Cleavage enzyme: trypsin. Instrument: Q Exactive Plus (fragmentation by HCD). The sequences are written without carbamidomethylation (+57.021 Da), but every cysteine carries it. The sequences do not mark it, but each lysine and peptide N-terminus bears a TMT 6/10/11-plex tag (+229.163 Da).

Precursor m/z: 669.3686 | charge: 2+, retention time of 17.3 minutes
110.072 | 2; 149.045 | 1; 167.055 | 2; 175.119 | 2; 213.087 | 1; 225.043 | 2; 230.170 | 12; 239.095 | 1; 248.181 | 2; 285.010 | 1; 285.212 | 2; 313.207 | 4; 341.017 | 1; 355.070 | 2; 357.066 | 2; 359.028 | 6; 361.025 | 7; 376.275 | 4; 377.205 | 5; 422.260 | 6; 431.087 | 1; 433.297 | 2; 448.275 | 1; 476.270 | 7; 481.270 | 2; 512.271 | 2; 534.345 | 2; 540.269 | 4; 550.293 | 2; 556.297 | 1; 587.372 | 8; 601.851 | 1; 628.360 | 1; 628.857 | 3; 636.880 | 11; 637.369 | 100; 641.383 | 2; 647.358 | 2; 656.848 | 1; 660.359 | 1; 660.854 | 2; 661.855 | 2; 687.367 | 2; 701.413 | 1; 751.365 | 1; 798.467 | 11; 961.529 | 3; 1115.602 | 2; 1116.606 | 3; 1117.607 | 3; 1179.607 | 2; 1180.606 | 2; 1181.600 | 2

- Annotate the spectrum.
  230.17 → tag ion
376.28 → y1
377.21 → b1
476.27 → b2-CH4SO
481.27 → y6++
512.27 → a2
540.27 → b2
587.37 → y3
637.37 → parent-CH4SO++
660.36 → parent-H2O++
660.85 → parent-NH3++
687.37 → b4-CH4SO
701.41 → y4
751.37 → b4
798.47 → y5
961.53 → y6

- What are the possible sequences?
  M[Oxidation]YPNPNK - near certain